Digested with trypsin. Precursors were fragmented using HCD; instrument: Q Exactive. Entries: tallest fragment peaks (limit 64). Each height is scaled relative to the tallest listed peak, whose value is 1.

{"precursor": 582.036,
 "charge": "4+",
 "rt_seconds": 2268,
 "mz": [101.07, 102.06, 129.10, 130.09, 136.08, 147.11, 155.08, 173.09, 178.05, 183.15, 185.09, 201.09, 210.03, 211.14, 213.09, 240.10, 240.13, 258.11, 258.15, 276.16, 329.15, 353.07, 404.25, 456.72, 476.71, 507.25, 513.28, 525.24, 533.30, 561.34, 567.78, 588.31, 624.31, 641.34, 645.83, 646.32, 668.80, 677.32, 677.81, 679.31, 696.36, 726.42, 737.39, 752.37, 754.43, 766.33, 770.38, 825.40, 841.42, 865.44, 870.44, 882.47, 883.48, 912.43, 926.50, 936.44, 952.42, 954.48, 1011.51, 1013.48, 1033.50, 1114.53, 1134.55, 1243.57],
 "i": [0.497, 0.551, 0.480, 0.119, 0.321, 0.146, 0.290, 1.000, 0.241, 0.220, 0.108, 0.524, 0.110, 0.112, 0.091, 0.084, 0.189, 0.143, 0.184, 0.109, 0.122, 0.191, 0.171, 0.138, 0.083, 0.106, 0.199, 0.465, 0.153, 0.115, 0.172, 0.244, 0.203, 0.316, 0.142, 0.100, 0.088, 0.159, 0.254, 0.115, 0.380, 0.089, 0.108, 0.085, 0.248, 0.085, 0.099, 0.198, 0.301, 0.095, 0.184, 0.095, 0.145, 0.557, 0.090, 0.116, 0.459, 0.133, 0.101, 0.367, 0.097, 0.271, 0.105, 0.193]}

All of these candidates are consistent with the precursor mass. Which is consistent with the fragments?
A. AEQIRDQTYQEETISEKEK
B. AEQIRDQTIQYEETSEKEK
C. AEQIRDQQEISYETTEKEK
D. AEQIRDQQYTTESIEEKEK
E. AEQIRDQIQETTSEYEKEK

Choose E, AEQIRDQIQETTSEYEKEK. The b and y ion matches total 7 for A, 7 for B, 8 for C, 7 for D and 15 for E.

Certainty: confident, 99%
Annotation:
- 101.07: immonium Q
- 102.06: immonium E
- 129.10: y1-H2O
- 130.09: y1-NH3
- 136.08: immonium Y
- 147.11: y1
- 173.09: a2
- 201.09: b2
- 240.10: internal EQ-H2O
- 258.11: internal EQ
- 258.15: y2-H2O
- 276.16: y2
- 329.15: b3
- 404.25: y3
- 456.72: y7++
- 507.25: y8++
- 513.28: internal QIRD
- 533.30: y4
- 677.32: y11-H2O++
- 677.81: y11-NH3++
- 696.36: y5
- 825.40: y6
- 841.42: b7
- 912.43: y7
- 1013.48: y8
- 1114.53: y9
- 1243.57: y10